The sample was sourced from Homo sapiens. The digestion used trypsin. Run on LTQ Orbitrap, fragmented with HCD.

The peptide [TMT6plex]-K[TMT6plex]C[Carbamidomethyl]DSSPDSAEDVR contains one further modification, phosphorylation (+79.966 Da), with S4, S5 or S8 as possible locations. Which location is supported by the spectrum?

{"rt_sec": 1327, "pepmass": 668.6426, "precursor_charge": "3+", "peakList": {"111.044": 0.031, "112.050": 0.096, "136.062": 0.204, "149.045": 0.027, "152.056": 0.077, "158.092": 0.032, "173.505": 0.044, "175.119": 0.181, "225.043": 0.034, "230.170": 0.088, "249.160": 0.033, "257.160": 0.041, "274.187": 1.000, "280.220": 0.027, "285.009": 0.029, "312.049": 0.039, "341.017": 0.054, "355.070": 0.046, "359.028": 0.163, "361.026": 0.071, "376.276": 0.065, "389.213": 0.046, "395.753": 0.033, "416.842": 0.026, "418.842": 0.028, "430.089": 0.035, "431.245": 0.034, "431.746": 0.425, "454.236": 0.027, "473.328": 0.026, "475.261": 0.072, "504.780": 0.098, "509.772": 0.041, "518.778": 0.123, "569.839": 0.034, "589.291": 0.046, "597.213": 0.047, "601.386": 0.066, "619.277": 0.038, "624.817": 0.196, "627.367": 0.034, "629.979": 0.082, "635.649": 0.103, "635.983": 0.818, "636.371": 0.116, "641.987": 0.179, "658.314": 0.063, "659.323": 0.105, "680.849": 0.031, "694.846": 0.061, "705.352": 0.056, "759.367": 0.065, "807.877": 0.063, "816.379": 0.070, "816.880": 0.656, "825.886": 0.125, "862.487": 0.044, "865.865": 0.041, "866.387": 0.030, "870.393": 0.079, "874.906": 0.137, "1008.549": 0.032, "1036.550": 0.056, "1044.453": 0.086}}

site: S8 | peptide: [TMT6plex]-K[TMT6plex]C[Carbamidomethyl]DSSPDS[Phospho]AEDVR. What is seen for b5^2 at 518.778, b7^2 at 624.817 and b5 at 1036.550 fits S8 and does not fit S5. A modification at S8 accounts for b4^2 at 475.261, b5^2 at 518.778 and b7^2 at 624.817, whereas one at S4 does not.

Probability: 99%
Peak assignments: 175.119 y1 +R | 274.187 y2 +V | 389.213 y3 +D | 589.291 y5 +AE | 862.487 b3 +[TMT6plex]-K[TMT6plex]C[Carbamidomethyl]D | 431.746 b3^2 | 475.261 b4^2 +S | 1036.550 b5 +S | 518.778 b5^2 | 624.817 b7^2 +PD | 865.865 b11^2 | 158.092 y1-NH3 | 257.160 y2-NH3 | 658.314 y6-H3PO4 | 870.393 y8-H3PO4 | 1044.453 y10-H3PO4 | 509.772 b5-H2O^2 | 659.323 b8-H3PO4^2 | 694.846 b9-H3PO4^2 | 759.367 b10-H3PO4^2 | 816.880 b11-H3PO4^2 | 1008.549 a5 | 635.983 p-H3PO4^3 | 230.170 whole tag